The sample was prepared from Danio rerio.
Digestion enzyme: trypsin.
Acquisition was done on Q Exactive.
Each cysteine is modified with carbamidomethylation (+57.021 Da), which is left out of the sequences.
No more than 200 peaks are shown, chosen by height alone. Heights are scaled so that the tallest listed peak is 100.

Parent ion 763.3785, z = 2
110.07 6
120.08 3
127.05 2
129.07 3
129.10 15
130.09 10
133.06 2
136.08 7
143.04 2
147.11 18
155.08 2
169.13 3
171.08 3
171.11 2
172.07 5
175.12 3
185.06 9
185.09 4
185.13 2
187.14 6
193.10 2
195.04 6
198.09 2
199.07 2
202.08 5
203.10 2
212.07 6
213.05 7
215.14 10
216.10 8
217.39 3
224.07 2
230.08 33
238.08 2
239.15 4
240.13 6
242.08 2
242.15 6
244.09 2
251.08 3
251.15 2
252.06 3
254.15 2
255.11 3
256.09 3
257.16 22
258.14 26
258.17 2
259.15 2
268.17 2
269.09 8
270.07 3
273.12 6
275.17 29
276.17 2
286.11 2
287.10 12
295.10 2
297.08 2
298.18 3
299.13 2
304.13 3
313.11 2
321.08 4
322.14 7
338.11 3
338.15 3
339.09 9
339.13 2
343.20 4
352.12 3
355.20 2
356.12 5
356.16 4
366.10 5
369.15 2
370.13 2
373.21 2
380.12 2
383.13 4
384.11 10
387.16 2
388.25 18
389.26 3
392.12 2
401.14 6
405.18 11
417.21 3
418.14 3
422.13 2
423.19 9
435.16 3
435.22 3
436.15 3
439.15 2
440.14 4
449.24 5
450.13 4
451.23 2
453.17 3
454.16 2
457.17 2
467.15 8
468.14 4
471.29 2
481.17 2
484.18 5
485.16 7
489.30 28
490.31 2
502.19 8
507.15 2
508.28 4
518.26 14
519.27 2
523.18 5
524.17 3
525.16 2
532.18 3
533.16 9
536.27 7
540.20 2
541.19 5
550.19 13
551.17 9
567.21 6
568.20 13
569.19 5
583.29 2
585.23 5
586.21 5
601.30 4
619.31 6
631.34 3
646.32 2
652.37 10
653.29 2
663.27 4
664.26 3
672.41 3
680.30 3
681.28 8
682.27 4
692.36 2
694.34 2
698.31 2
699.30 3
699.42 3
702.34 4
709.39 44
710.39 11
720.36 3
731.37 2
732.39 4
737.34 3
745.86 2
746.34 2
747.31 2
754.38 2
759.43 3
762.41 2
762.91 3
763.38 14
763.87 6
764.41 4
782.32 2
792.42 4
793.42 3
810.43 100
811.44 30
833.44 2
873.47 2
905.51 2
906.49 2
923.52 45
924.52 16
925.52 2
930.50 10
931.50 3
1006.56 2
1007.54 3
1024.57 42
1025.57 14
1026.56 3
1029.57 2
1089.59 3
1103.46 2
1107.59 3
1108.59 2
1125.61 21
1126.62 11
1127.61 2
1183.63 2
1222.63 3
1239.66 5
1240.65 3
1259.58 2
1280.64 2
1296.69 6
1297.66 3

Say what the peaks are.
147.11 y1 +K, 275.17 y2 +Q, 388.25 y3 +I, 489.30 y4 +T, 652.37 y5 +Y, 709.39 y6 +G, 810.43 y7 +T, 923.52 y8 +I, 1024.57 y9 +T, 1125.61 y10 +T, 1239.66 y11 +N, 230.08 b2 +DN, 287.10 b3 +G, 401.14 b4 +N, 502.19 b5 +T, 129.10 y1-H2O, 130.09 y1-NH3, 257.16 y2-H2O, 258.14 y2-NH3, 471.29 y4-H2O, 692.36 y6-NH3, 792.42 y7-H2O, 793.42 y7-NH3, 905.51 y8-H2O, 906.49 y8-NH3, 1006.56 y9-H2O, 1007.54 y9-NH3, 1222.63 y11-NH3, 212.07 b2-H2O, 213.05 b2-NH3, 269.09 b3-H2O, 270.07 b3-NH3, 383.13 b4-H2O, 384.11 b4-NH3, 484.18 b5-H2O, 485.16 b5-NH3, 585.23 b6-H2O, 586.21 b6-NH3, 698.31 b7-H2O, 202.08 a2, 754.38 precursor-H2O 2+, 763.38 precursor 2+, 172.07 int NG, 185.09 int TT-H2O, 187.14 int TI-CO, 198.09 int NT-H2O, 203.10 int TT, 215.14 int TI, 216.10 int NT, 242.15 int IQ, 255.11 int GNT-H2O, 273.12 int GNT, 286.11 int NGN, 304.13 int TGY-H2O, 322.14 int TGY, 343.20 int TIQ, 373.21 int TITG, 387.16 int NGNT, 423.19 int TGYT, 435.22 int ITGY, 136.08 Imm-Y, 259.15 y2-NH3 isotope, 276.17 y2 isotope, 389.26 y3 isotope, 490.31 y4 isotope, 710.39 y6 isotope, 811.44 y7 isotope, 924.52 y8 isotope, 925.52 y8 2nd isotope, 1025.57 y9 isotope, 1126.62 y10 isotope, 1240.65 y11 isotope

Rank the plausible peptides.
DNGNTTITGYTIQK [high, 99%]

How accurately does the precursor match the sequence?
A theoretical m/z of 763.3783 puts the error at +0.3 ppm.